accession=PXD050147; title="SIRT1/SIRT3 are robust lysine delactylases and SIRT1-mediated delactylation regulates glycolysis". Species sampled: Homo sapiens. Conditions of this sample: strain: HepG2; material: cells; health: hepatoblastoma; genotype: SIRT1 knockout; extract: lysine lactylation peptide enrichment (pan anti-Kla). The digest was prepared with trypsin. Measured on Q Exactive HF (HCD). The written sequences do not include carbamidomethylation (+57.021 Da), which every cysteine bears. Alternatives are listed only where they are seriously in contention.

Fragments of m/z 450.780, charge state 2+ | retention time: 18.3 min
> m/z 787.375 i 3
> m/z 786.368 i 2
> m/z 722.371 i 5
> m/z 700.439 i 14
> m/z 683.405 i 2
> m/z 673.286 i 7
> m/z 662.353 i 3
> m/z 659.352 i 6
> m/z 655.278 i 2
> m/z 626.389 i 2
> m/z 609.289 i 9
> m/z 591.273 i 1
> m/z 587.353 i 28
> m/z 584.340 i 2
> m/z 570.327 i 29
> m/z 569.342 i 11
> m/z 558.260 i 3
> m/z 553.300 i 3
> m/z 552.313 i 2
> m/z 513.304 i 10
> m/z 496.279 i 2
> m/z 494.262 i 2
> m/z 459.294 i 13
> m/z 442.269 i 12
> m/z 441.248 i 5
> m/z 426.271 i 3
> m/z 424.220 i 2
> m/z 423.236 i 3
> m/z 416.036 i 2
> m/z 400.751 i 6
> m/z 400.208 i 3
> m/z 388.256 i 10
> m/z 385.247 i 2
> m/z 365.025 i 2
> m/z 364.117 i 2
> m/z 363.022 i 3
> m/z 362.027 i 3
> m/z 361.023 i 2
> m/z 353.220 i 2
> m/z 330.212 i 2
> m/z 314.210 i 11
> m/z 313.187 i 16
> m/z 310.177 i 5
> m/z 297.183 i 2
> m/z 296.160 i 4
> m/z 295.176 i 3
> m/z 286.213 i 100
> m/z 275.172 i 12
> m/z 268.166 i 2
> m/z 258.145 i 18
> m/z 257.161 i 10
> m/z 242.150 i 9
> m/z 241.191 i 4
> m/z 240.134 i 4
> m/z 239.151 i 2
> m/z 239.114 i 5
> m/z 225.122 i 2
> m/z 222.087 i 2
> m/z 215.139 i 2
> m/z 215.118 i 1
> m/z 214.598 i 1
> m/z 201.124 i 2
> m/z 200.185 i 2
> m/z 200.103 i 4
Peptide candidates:
#1 K[+72.0211]IQALQK (prob. 0.80)
#2 K[+72.0211]LQALQK (prob. 0.10)
Measured neutral mass: 899.545 Da
Labelled peaks (best match): 200.103: int(QA), 242.150: int(IQ), 257.161: y2-H2O, 258.145: y2-NH3, 275.172: y2, 286.213: a2, 297.183: b2-NH3, 313.187: int(IQA), 314.210: b2, 388.256: y3, 426.271: int(IQAL), 441.248: int(QALQ), 442.269: b3, 459.294: y4, 496.279: b4-NH3, 513.304: b4, 570.327: y5-NH3, 587.353: y5, 626.389: b5, 683.405: y6-NH3, 700.439: y6